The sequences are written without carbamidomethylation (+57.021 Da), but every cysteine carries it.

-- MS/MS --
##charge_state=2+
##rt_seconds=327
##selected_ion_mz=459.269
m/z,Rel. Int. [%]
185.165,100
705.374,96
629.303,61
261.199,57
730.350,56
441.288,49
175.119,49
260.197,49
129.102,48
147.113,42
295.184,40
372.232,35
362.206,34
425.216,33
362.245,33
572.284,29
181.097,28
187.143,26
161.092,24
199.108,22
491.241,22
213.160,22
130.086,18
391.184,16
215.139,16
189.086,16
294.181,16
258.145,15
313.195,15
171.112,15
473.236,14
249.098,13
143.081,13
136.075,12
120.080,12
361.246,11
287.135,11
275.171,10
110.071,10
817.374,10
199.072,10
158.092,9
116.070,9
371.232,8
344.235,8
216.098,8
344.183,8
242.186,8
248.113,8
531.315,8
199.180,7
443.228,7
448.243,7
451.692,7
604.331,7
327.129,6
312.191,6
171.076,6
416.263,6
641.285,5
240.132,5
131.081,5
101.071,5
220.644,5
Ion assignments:
ion	m/z
imm(Q)	101.071
y1-H2O	129.102
y1-NH3	130.086
y1	147.113
a2	185.165
b2	213.160
y2-NH3	258.145
y2	275.171
y6-H2O^2+	344.183
y3	362.206
y4-H2O	473.236
y4	491.241
y5	604.331
y6	705.374
Candidates, best first:
1) VITIESQK | near certain
Chemical formula: C40H72N10O14
Monoisotopic mass: 916.5229 Da
Share of listed intensity explained: 32%
Measured neutral mass: 916.523 Da

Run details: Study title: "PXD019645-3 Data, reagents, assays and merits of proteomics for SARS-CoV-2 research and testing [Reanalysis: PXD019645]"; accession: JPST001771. Recorded for this sample: material: cells. The peptides result from digestion with trypsin. The instrument used was Orbitrap Fusion Lumos.